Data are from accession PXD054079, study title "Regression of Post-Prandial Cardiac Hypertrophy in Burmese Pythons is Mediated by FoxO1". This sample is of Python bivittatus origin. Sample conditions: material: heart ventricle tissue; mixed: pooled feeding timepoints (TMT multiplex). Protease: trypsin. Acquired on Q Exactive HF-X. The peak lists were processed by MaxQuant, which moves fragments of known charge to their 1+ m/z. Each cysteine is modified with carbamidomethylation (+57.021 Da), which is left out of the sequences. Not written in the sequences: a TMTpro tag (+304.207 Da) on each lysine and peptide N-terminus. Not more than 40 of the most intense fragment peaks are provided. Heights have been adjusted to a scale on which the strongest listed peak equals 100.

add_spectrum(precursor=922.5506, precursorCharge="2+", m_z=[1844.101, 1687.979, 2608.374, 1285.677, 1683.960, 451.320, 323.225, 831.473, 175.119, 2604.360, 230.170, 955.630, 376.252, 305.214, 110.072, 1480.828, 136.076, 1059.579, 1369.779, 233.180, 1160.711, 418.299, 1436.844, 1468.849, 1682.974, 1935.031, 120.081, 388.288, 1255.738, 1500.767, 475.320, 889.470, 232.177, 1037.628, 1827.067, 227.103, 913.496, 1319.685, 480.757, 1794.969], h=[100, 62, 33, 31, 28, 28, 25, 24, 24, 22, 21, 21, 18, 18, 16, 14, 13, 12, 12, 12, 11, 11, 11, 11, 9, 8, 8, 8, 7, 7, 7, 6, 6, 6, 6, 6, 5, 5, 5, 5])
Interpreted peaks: y1 at 175.119, cleaved tag at 305.214, b1 at 376.252, b2 at 475.320, b6 at 889.470, y9 at 955.630, b8 at 1059.579, y12 at 1255.738, y13 at 1369.779, y14 at 1468.849, parent at 1844.101
Peptide call: AVNGQDAVIIILGTR (90%)
Modified residues: only the fixed ones | Calculated mass: 1843.0852 Da | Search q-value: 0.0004 | Source protein: Flavin reductase (NADPH) (BLVRB, A0A9F5IYG6) | Protein's organism: Python bivittatus | Order not shown by the fragments: G4-D6, A7-V8, I9-T14